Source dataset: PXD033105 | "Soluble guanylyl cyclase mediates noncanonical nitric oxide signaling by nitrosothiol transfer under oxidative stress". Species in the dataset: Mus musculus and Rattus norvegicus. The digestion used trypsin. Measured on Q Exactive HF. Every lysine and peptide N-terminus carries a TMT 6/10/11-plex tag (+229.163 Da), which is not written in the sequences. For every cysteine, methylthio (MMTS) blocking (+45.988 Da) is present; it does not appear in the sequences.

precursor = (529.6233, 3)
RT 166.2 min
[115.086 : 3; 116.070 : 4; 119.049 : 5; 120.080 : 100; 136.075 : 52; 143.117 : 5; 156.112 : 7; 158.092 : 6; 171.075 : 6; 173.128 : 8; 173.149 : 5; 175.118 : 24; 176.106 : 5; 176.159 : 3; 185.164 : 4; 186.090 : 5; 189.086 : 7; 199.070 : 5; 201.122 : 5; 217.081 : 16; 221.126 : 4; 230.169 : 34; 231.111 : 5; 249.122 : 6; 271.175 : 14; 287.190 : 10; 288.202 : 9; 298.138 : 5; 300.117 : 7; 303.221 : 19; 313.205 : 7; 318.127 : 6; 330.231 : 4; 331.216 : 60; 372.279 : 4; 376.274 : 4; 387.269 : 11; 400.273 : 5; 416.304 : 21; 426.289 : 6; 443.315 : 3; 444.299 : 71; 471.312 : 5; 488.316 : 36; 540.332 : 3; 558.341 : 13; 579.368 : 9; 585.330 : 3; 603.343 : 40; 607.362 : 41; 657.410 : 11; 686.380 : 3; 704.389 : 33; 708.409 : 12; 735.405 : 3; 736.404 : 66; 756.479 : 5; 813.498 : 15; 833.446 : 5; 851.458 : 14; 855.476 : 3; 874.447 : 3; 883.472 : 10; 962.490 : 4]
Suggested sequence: TIYEFTDTVIR (prob. 99%)
Modifications: only the fixed ones; Elemental formula: C70[13C]4H116N15[15N]O22; Calculated mass: 1585.8555 Da; Precursor mass error: -4.7 ppm; Share of listed intensity explained: 83%; Bonds covered: 10 of 10; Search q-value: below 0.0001
Peaks accounted for:
[115.086 : 3 = unknown; 116.070 : 4 = unknown; 119.049 : 5 = unknown; 120.080 : 100 = imm(F); 136.075 : 52 = imm(Y); 143.117 : 5 = unknown; 156.112 : 7 = unknown; 158.092 : 6 = y1-17; 171.075 : 6 = unknown; 173.128 : 8 = internal TV-28; 173.149 : 5 = unknown; 175.118 : 24 = y1; 176.106 : 5 = unknown; 176.159 : 3 = unknown; 185.164 : 4 = unknown; 186.090 : 5 = unknown; 189.086 : 7 = internal TD-28; 199.070 : 5 = internal TD-18; 201.122 : 5 = internal TV; 217.081 : 16 = internal TD; 221.126 : 4 = internal FT-28; 230.169 : 34 = tag ion; 231.111 : 5 = internal FT-18; 249.122 : 6 = internal FT; 271.175 : 14 = y2-17; 287.190 : 10 = unknown; 288.202 : 9 = y2; 298.138 : 5 = unknown; 300.117 : 7 = internal TDT-18; 303.221 : 19 = a1; 313.205 : 7 = unknown; 318.127 : 6 = internal TDT; 330.231 : 4 = unknown; 331.216 : 60 = b1; 372.279 : 4 = unknown; 376.274 : 4 = unknown; 387.269 : 11 = y3; 400.273 : 5 = unknown; 416.304 : 21 = a2; 426.289 : 6 = b2-18; 443.315 : 3 = unknown; 444.299 : 71 = b2; 471.312 : 5 = unknown; 488.316 : 36 = y4; 540.332 : 3 = unknown; 558.341 : 13 = unknown; 579.368 : 9 = a3; 585.330 : 3 = y5-18; 603.343 : 40 = y5; 607.362 : 41 = b3; 657.410 : 11 = unknown; 686.380 : 3 = y6-18; 704.389 : 33 = y6; 708.409 : 12 = a4; 735.405 : 3 = unknown; 736.404 : 66 = b4; 756.479 : 5 = unknown; 813.498 : 15 = unknown; 833.446 : 5 = y7-18; 851.458 : 14 = y7; 855.476 : 3 = a5; 874.447 : 3 = unknown; 883.472 : 10 = b5; 962.490 : 4 = y8-18]